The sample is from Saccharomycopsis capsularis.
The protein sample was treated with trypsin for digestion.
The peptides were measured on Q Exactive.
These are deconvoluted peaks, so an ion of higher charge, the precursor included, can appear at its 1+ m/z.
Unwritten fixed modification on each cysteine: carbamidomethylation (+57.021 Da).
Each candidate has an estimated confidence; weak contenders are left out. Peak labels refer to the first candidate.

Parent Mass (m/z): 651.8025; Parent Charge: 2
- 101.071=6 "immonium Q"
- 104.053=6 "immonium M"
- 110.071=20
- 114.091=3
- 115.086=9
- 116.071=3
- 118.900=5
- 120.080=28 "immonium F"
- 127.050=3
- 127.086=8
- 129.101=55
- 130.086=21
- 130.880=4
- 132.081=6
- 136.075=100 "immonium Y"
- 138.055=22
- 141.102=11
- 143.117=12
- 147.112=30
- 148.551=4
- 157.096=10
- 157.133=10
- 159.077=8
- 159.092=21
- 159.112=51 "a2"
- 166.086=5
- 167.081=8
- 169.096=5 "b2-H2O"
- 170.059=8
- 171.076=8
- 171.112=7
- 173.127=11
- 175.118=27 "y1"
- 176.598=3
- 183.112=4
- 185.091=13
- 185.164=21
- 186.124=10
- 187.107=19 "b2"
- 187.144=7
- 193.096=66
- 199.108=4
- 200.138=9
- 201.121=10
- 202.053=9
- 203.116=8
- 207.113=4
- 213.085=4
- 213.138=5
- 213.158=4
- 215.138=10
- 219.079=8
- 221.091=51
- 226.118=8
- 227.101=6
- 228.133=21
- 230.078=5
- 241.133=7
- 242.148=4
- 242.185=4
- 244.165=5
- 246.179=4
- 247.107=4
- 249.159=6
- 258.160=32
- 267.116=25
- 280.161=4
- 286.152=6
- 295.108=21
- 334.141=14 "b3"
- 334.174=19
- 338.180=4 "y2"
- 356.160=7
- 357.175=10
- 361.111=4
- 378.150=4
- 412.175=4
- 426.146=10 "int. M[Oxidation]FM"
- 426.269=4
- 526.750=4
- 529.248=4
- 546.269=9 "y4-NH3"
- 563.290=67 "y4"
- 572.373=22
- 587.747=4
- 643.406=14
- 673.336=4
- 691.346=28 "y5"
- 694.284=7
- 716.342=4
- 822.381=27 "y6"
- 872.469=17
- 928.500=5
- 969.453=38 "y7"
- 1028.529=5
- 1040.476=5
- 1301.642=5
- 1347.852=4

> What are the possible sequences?
SVM[Oxidation]FMQPQYR
Reliability: 99%

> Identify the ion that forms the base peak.
Assignment for m/z 136.075: immonium Y, i.e. the immonium ion of tyrosine.